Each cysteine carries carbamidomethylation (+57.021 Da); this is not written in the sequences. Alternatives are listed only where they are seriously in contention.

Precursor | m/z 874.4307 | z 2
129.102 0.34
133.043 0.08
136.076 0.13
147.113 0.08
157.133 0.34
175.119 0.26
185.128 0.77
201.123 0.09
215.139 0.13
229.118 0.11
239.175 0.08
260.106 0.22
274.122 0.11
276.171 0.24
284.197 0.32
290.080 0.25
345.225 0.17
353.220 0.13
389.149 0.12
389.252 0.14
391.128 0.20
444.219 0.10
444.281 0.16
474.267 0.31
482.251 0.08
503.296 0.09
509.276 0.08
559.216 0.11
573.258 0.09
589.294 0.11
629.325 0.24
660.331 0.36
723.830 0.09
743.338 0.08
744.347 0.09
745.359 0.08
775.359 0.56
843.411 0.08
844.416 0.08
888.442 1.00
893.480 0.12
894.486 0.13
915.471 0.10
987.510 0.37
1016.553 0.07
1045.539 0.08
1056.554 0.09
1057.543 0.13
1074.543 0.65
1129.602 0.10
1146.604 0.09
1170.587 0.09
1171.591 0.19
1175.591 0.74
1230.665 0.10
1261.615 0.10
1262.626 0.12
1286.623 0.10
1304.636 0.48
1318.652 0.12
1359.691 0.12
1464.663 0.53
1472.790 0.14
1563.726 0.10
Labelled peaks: C(cam) immonium (133.043), a2 (157.133), y1 (175.119), b2 (185.128), LD-CO internal (201.123), LD internal (229.118), VC internal (260.106), b3 (284.197), CE internal (290.080), y3 (345.225), VCE internal (389.149), CET internal (391.128), y4 (474.267), y5 (589.294), y6 (660.331), y13-H2O 2+ (723.830), b7-H2O (743.338), y7 (775.359), y8 (888.442), y9 (987.510), y10 (1074.543), y11 (1175.591), y12-H2O (1286.623), y12 (1304.636), y13 (1464.663), y14 (1563.726)
First choice: ALVCETSVLDADEGIR (99%)
Modifications: only the fixed ones | Molecular formula: C72H122N20O28S | Calculated mass: 1746.8458 Da | Explained intensity: 65% | Bonds covered: 13 of 15 | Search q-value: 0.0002 | Protein: Citrate synthase (PSYICH_LOCUS8557, A0A9P0CYN4) | Protein positions: 80-95 | Taxon: Psylliodes chrysocephalus
Further peaks fit a co-eluting peptide: FKIETTIDLNEPLSK [z=2] - y1 (147.113), b2 (276.171), b3 (389.252), y4 (444.281), y11 (1230.665), y13 (1472.790)

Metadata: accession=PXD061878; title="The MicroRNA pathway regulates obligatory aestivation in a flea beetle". The biological material was derived from Psylliodes chrysocephalus. The sample: material: whole body, adult females (pool of 4). The digesting enzyme was trypsin. The spectra come from Q Exactive, and fragmentation was by HCD.